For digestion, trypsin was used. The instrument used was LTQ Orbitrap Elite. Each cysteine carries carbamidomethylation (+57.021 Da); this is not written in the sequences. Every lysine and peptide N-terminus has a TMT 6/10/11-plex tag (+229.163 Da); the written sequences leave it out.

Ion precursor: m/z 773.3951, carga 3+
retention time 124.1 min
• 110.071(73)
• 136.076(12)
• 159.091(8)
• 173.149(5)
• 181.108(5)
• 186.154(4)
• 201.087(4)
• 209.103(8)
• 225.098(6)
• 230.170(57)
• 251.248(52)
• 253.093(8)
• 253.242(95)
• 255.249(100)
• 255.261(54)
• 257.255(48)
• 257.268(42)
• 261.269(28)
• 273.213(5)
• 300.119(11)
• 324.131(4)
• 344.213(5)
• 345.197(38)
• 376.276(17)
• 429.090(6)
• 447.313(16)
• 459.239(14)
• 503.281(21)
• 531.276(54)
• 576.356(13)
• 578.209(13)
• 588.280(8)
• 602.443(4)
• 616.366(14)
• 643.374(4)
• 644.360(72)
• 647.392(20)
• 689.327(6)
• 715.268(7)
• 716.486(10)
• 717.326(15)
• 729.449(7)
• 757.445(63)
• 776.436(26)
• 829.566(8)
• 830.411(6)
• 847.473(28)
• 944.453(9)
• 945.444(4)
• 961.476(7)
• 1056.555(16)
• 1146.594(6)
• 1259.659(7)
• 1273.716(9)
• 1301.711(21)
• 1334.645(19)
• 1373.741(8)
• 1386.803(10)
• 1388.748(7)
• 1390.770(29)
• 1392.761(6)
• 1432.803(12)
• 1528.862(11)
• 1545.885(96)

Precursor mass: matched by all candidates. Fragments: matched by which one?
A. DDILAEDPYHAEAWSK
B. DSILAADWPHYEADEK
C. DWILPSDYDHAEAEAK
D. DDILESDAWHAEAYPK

Answer: C

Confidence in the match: very high
Fragment ions:
376.276	y1 +K
447.313	y2 +A
576.356	y3 +E
647.392	y4 +A
776.436	y5 +E
847.473	y6 +A
689.327	y10++
345.197	b1 +D
531.276	b2 +W
644.360	b3 +I
757.445	b4 +L
1056.555	b7 +PSD
1334.645	b9 +YD
503.281	a2
616.366	a3
729.449	a4
300.119	int PSD
324.131	int DHA
578.209	int PSDYD
715.268	int PSDYDH
110.071	immonium H
136.076	immonium Y
159.091	immonium W
230.170	intact tag